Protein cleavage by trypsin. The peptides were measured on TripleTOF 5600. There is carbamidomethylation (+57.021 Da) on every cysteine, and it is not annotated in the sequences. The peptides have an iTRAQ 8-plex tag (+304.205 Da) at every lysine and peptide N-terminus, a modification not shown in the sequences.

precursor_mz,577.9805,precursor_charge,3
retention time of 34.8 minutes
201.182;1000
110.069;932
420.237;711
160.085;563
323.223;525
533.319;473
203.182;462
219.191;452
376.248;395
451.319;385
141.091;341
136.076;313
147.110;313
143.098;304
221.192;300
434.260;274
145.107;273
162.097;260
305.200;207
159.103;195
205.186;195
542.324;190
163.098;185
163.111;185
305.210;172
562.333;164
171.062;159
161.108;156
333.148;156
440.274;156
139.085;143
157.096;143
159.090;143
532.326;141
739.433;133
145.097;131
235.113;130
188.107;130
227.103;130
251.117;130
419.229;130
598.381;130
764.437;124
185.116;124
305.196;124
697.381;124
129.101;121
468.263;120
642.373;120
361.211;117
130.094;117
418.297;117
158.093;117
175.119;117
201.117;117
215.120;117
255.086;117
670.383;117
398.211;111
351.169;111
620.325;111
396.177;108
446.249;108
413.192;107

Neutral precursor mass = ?
1730.920 Da, the result of (m/z minus 1.00728) times 3.

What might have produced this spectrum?
DLHFEGMFK
Reliability: 98%

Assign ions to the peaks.
y_1 = 451.32 | y_2 = 598.38 | b_1 = 420.24 | b_2 = 533.32 | b_3 = 670.38 | Imm-H = 110.07 | whole tag = 305.21

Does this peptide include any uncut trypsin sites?
No missed cleavages.

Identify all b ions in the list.
b1, b2 and b3.